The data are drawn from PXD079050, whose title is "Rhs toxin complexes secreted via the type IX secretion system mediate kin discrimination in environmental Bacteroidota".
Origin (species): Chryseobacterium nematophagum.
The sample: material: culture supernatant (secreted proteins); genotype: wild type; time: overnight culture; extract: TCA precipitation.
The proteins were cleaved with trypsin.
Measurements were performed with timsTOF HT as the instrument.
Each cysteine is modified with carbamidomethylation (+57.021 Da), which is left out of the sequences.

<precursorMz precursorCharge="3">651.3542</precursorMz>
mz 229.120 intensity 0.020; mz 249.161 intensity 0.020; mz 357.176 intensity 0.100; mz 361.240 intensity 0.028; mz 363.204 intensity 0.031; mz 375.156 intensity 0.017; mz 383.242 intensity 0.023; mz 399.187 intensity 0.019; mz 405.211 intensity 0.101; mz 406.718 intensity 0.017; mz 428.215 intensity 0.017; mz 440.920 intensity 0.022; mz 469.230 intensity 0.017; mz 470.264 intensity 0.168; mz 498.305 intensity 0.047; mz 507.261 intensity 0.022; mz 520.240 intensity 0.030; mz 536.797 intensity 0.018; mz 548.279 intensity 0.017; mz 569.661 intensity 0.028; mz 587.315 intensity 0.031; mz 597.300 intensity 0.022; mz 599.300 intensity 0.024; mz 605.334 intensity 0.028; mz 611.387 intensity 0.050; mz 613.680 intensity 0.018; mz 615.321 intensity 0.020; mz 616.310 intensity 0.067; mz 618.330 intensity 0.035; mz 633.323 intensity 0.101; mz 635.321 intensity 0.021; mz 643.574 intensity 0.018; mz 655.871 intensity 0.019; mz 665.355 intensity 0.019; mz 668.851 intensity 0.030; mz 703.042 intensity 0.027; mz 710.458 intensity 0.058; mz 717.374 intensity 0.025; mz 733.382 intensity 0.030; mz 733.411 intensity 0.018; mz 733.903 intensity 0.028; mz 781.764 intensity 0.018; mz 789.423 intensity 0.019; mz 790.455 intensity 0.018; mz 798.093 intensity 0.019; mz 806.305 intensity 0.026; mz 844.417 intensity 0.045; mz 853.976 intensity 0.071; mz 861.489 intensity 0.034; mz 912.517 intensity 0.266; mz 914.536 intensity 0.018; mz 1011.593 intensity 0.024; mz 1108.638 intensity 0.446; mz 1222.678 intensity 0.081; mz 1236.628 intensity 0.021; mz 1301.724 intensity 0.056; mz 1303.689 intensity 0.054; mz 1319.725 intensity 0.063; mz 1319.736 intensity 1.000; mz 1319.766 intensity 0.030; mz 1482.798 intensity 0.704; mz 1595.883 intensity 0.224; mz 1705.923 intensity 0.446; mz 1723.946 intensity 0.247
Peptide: DIQLYPNPVSDVLHITK
Est. probability: 99%
Elemental formula: C89H142N22O27
Calculated mass: 1951.0415 Da
Precursor mass error: -0.4 ppm
Cleavages seen: 12 of 16
Neutral mass: 1951.041 Da
Identified fragments: b2 229.120, b3 357.176, y3 361.240, int. PVSD 399.187, int. QLY 405.211, b4 470.264, y4 498.305, a5 605.334, y5 611.387, b5-H2O 615.321, b5 633.323, y6 710.458, y13-NH3^2+ 733.382, b7 844.417, y15-NH3^2+ 853.976, y8 912.517, y9 1011.593, y10 1108.638, y11 1222.678, y12-H2O 1301.724, y12 1319.736, y13 1482.798, y14 1595.883, y15-H2O 1705.923, y15 1723.946